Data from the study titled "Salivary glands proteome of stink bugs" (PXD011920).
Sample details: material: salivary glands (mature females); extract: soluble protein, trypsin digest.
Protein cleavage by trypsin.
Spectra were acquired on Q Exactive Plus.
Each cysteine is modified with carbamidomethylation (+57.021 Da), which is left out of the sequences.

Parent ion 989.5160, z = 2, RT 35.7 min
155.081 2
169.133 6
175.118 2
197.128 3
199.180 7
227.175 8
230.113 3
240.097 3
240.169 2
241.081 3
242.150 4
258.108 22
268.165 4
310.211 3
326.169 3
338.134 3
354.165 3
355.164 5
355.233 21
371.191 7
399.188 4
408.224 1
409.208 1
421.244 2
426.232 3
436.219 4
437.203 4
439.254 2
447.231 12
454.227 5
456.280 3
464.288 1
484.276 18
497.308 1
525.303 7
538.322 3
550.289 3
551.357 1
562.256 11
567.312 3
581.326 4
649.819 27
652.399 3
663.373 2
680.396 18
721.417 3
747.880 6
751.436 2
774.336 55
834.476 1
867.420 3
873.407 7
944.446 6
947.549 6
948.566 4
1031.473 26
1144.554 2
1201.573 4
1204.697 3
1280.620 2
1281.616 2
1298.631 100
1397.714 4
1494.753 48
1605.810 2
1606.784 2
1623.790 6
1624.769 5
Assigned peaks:
  1298.631 y13
  774.336 y7
  1494.753 y15
  649.819 y13(2+)
  1031.473 y10
  258.108 int QE
  355.233 b3
  484.276 b4
  680.396 b6
  447.231 y4
  562.256 y5
  227.175 b2
  199.180 a2
  873.407 y8
  371.191 int LQE
  525.303 int PGISAV
  944.446 y9
  169.133 int PV-CO
  1623.790 y16
  747.880 y15(2+)
  947.549 b9
  454.227 int QEPV
  1201.573 y12
  242.150 int LQ
  581.326 b5
  268.165 int PGI
  230.113 int QE-CO
  652.399 a6
  197.128 int PV
  456.280 a4
  1204.697 b12
  326.169 int EPV
  426.232 int PGISA
  867.420 y17-H2O(2+)
  240.097 int QE-H2O
  1281.616 y13-NH3
  1280.620 y13-H2O
  1144.554 y11
  175.118 y1
  155.081 int PG
  663.373 b6-NH3
  834.476 b8
  464.288 int PVPGI
Interpretation: LLQEPVPGISAVPDDSNAR
Confidence: 99%
Mods: none
Chemical formula: C85H140N24O30
Mass error: +0.4 ppm
Backbone bonds with an ion: 14 of 18
Precursor neutral mass: 1977.017 Da